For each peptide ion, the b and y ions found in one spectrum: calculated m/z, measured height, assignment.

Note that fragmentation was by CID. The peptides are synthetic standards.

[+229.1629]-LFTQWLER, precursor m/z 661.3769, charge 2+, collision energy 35
304.162|2 y2
343.254|31 b1
417.246|5 y3
490.323|21 b2
591.370|19 b3
603.325|13 y4
719.429|73 b4
731.383|9 y5
832.431|36 y6
905.508|57 b5
979.500|100 y7
1018.592|35 b6
1147.635|70 b7

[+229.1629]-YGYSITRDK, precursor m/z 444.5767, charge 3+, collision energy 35
450.255|25 b2
519.289|100 y4
535.795|50 b7++
593.309|50 b8++
613.318|50 b3
632.373|25 y5
700.350|50 b4

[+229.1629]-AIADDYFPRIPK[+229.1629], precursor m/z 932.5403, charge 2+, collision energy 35
301.207|15 b1
376.276|8 y1
414.291|19 b2
473.328|32 y2
485.328|10 b3
493.821|2 y6++
575.353|56 y7++
586.413|7 y3
600.355|51 b4
632.866|46 y8++
639.838|12 b9++
690.380|4 y9++
696.380|2 b10++
715.382|94 b5
725.898|3 y10++
742.514|3 y4
744.906|2 b11++
782.440|6 y11++
839.566|37 y5
878.446|20 b6
986.635|14 y6
1025.514|24 b7
1122.567|1 b8
1149.698|100 y7
1264.725|48 y8
1278.668|8 b9
1379.752|10 y9
1391.752|8 b10
1450.789|19 y10
1563.873|13 y11

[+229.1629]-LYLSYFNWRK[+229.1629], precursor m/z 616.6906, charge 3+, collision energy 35
343.254|29 b1
359.732|8 y3++
376.276|67 y1
490.287|8 y5++
506.318|29 b2
532.377|8 y2
571.819|12 y6++
619.402|4 b3
671.877|21 y8++
706.434|25 b4
736.898|38 b9++
753.409|100 y9++
869.497|33 b5
1016.565|8 b6
1130.608|8 b7

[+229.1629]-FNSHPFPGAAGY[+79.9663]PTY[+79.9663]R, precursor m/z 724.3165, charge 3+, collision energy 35
358.190|25 b4++
377.239|3 b1
406.716|9 b5++
418.149|2 y2
458.654|2 y6++
480.250|79 b6++
491.282|4 b2
494.172|2 y7++
519.196|2 y3
528.777|4 b7++
529.691|3 y8++
557.288|8 b8++
558.202|9 y9++
578.314|16 b3
592.806|25 b9++
606.728|100 y10++
616.249|34 y4
628.325|26 b10++
656.835|7 b11++
680.262|9 y11++
715.372|68 b4
778.350|19 b12++
797.318|2 y13++
812.425|3 b5
840.834|3 y14++
859.279|9 y5
897.855|2 y15++
916.300|29 y6
959.494|55 b6
987.337|20 y7
998.915|6 b15++
1058.374|6 y8
1115.396|11 y9
1212.449|61 y10
1359.517|1 y11
1456.570|1 y12

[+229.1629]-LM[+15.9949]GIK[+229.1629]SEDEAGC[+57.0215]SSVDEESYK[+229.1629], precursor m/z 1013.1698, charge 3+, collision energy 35
343.254|9 b1
376.276|19 y1
442.732|1 y5++
490.290|4 b2
509.330|3 b5++
539.339|15 y2
552.846|3 b6++
593.295|1 y8++
617.367|7 b7++
626.371|45 y3
636.811|2 y9++
660.395|3 b4
674.881|100 b8++
716.827|5 y10++
739.402|23 b9++
755.414|27 y4
774.921|14 b10++
780.856|4 y12++
803.432|14 b11++
883.447|20 b12++
884.456|75 y5
902.891|5 y14++
926.963|27 b13++
967.412|4 y15++
970.479|31 b14++
999.483|39 y6
1017.653|1 b5
1077.527|67 b16++
1098.552|22 y7
1142.048|24 b17++
1185.584|22 y8
1189.557|9 y17++
1206.569|37 b18++
1233.728|4 b7
1246.099|3 y18++
1250.085|10 b19++
1272.616|26 y9
1274.610|22 y19++
1331.617|10 b20++
1348.755|16 b8
1432.646|18 y10
1477.797|4 b9
1489.668|20 y11
1548.834|3 b10
1560.705|16 y12
1605.856|3 b11
1689.748|40 y13
1804.774|8 y14
1939.951|2 b14

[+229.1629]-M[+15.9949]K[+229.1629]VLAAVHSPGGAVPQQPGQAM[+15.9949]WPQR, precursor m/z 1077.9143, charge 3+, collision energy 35
400.230|6 y3
509.330|3 b5++
544.849|9 b6++
586.310|3 y4
594.383|12 b7++
662.912|25 b8++
706.428|56 b9++
720.346|12 y12++
733.345|3 y5
804.382|3 y6
805.399|3 y14++
833.532|6 b3
847.495|41 b13++
897.029|81 b14++
910.947|25 y17++
946.616|6 b4
954.463|12 y18++
989.462|3 y8
1009.585|9 b16++
1017.653|6 b5
1022.992|22 y19++
1086.515|22 y9
1088.690|9 b6
1150.651|6 b19++
1187.759|16 b7
1214.573|9 y10
1323.717|3 b22++
1324.818|19 b8
1411.850|16 b9
1416.756|9 b23++
1439.685|100 y12
1529.312|3 b25++
1538.753|19 y13
1793.051|6 b14
1820.886|16 y17
1907.918|6 y18

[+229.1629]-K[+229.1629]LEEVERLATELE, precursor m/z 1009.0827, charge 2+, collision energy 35
480.753|1 y8++
587.428|21 b1
593.858|3 b6++
594.809|1 y10++
671.908|8 b7++
700.512|8 b2
715.872|2 y12++
728.450|8 b8++
763.969|16 b9++
814.493|18 b10++
829.555|20 b3
831.457|22 y7
879.014|100 b11++
935.556|58 b12++
958.597|19 b4
960.500|9 y8
1057.666|7 b5
1059.568|14 y9
1186.708|18 b6
1188.611|15 y10
1317.653|7 y11
1342.809|1 b7
1430.737|13 y12
1526.931|1 b9

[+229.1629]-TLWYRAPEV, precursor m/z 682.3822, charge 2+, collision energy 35
331.218|22 b1
344.182|22 y3
415.219|13 y4
444.302|22 b2
475.276|65 b5++
510.795|30 b6++
559.321|9 b7++
571.320|9 y5
623.843|100 b8++
630.381|35 b3
734.383|17 y6
793.445|17 b4
920.462|35 y7
949.546|13 b5
1020.583|13 b6
1033.547|30 y8

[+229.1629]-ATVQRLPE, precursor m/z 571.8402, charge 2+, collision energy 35
245.113|24 y2
301.207|10 b1
358.197|6 y3
393.245|100 b5++
402.255|12 b2
449.787|35 b6++
498.314|11 b7++
501.323|20 b3
514.298|6 y4
629.382|14 b4
642.357|5 y5
741.425|9 y6
785.483|5 b5
842.473|20 y7
898.567|4 b6

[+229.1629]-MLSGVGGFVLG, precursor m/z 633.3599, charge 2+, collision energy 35
549.303|25 y6
717.417|50 b5
831.460|12 b7
978.528|100 b8
1077.596|87 b9

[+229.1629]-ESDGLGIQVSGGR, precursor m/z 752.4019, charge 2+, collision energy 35
359.213|11 b1
376.194|4 y4
446.245|6 b2
475.262|4 y5
561.272|83 b3
603.321|5 y6
618.293|7 b4
716.405|3 y7
731.377|13 b5
773.426|11 y8
788.399|17 b6
886.510|3 y9
901.483|14 b7
943.532|100 y10
1029.541|12 b8
1058.559|5 y11
1128.610|9 b9
1145.591|14 y12
1215.642|2 b10
1272.663|1 b11
1329.685|4 b12